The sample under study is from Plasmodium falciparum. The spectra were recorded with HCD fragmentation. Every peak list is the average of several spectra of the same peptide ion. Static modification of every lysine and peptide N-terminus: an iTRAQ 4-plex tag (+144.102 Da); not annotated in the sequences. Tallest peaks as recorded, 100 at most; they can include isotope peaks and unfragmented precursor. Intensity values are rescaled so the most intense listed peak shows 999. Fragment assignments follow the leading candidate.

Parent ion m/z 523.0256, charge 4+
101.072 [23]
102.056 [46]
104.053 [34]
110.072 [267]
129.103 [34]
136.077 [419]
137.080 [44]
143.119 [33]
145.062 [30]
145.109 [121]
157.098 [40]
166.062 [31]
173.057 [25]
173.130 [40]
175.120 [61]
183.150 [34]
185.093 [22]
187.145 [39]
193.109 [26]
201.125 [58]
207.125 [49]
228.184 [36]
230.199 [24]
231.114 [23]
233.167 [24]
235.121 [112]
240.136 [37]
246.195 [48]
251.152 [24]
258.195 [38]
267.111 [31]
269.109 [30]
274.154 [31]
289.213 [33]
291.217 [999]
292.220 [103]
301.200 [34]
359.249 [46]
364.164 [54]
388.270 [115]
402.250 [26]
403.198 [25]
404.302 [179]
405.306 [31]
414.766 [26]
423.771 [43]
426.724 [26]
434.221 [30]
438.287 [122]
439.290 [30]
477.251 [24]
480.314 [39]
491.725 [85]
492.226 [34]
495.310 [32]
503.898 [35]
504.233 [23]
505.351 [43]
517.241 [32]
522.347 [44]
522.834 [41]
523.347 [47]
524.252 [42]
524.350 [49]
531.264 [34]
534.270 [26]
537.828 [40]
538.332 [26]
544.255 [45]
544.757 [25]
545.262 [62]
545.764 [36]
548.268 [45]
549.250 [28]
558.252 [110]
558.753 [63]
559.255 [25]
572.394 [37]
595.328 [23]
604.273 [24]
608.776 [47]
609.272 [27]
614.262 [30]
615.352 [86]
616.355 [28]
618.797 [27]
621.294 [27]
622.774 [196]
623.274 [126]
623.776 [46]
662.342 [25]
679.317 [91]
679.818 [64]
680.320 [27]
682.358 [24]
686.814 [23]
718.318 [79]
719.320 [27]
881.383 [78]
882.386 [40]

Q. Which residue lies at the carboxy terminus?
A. Lysine, written K.

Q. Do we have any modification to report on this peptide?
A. Negative.

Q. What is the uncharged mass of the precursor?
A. (m/z − 1.00728) × 4 = 2088.073 Da.

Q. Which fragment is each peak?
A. 291.217 = y1, 404.302 = y2, 505.351 = y3, 274.154 = b1, 403.198 = b2, 517.241 = b3, 604.273 = b4, 718.318 = b5, 881.383 = b6, 558.252 = b8^2, 622.774 = b9^2, 679.317 = b10^2, 549.250 = b8-18^2, 614.262 = b9-17^2, 207.125 = int. PH-28, 235.121 = int. PH, 267.111 = int. HE, 364.164 = int. PHE, 477.251 = int. PHEL, 102.056 = E immonium, 110.072 = H immonium, 136.077 = Y immonium, 145.109 = cleaved tag, 137.080 = Y immonium isotope, 292.220 = y1 isotope, 405.306 = y2 isotope, 558.753 = b8^2 isotope, 559.255 = b8^2 2nd isotope, 623.274 = b9^2 isotope, 623.776 = b9^2 2nd isotope, 679.818 = b10^2 isotope, 680.320 = b10^2 2nd isotope, 719.320 = b5 isotope, 882.386 = b6 isotope

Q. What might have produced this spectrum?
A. EENSNYPHELLNTIK, 99%

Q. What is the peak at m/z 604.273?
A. Ion b4 is the peak at m/z 604.273: the first 4 residues (EENS), charge 1+.

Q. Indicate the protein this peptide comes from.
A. Hsp70-Hsp90 organising protein (HOP, Q8ILC1), residues 148 to 162.

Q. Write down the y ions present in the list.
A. y1, y2 and y3.